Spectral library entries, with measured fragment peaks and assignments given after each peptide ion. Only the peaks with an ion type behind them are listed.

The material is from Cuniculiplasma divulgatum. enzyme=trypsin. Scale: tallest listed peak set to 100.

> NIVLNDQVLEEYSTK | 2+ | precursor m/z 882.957
327.201/3 b3;
440.285/1 b4;
627.302/1 y5;
756.344/2 y6;
869.430/3 y7;
1096.559/1 y9;
1211.584/2 y10;
1325.630/8 y11;
1764.907/100 parent
Assignment confidence: 0.99